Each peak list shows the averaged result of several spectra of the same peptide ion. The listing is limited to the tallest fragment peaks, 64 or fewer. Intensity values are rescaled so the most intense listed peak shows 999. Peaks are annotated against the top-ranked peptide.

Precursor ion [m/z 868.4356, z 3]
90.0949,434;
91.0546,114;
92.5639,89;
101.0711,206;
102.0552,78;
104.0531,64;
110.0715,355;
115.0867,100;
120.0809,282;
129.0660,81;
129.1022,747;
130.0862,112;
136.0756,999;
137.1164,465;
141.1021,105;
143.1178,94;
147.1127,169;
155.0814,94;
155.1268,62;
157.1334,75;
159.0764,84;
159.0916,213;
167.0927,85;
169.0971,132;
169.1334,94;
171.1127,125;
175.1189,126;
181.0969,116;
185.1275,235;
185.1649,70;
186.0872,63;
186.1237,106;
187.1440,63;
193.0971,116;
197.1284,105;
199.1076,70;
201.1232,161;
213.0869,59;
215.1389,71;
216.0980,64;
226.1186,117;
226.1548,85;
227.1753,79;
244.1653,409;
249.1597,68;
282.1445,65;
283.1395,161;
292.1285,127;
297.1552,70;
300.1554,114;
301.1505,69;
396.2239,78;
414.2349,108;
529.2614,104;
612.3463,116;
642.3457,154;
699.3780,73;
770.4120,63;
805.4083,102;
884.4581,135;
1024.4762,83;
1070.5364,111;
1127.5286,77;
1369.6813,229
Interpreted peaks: 147.1127 y1 | 244.1653 y2 | 612.3463 y5 | 699.3780 y6 | 770.4120 y7 | 884.4581 y8 | 1070.5364 y9 | 1369.6813 y12 | 301.1505 b3 | 414.2349 b4 | 529.2614 b5 | 642.3457 b6 | 805.4083 b7 | 129.1022 y1-H2O | 130.0862 y1-NH3 | 226.1548 y2-H2O | 283.1395 b3-H2O | 396.2239 b4-H2O | 199.1076 b4-NH3²⁺ | 282.1445 internal-PTT-H2O | 300.1554 internal-PTT | 101.0711 Imm-Q | 136.0756 Imm-Y | 159.0916 Imm-W
Top candidate: DGKIDLYQCVVPTTWNASPRDPK
Estimated confidence: very strong, 99%
Mods: none | Elemental formula: C115H179N31O36S | Share of listed intensity explained: 48% | Bond coverage: 13 of 22 | Taxon: Escherichia coli

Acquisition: The sample under study is from Escherichia coli. The peptide ions were fragmented by HCD.